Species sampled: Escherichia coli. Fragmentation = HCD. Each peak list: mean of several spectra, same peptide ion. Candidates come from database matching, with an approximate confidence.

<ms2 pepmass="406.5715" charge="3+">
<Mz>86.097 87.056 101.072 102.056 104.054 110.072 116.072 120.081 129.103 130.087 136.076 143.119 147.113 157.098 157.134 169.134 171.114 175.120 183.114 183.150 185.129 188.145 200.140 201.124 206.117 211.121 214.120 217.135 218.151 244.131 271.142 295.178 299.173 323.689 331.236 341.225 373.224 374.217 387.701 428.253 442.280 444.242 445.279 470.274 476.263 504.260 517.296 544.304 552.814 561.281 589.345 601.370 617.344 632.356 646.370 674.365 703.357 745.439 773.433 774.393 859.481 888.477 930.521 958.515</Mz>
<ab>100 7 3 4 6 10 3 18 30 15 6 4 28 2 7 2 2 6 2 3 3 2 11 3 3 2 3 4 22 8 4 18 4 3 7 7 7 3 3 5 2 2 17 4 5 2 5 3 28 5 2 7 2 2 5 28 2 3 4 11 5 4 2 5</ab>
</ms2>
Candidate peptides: {"LAREFGVNLAK": "99%"}
Chemical formula: C55H92N16O15
Monoisotopic mass: 1216.6928 Da
Share of listed intensity explained: 72%
Cleavages seen: 9 of 10
Organism: Escherichia coli
Residues the ladder does not order: R3-E4
Peak annotations: 147.113 y1 | 218.151 y2 | 331.236 y3 | 445.279 y4 | 601.370 y6 | 517.296 y9 2+ | 552.814 y10 2+ | 185.129 b2 | 470.274 b4 | 617.344 b5 | 674.365 b6 | 773.433 b7 | 444.242 b8 2+ | 129.103 y1-H2O | 130.087 y1-NH3 | 200.140 y2-H2O | 201.124 y2-NH3 | 428.253 y4-NH3 | 544.304 y10-NH3 2+ | 157.134 a2 | 442.280 a4 | 589.345 a5 | 646.370 a6 | 745.439 a7 | 157.098 internal GV | 214.120 internal VN | 271.142 internal GVN | 299.173 internal NLA | 504.260 internal AREF | 86.097 Imm-L/I | 87.056 Imm-N | 102.056 Imm-E | 120.081 Imm-F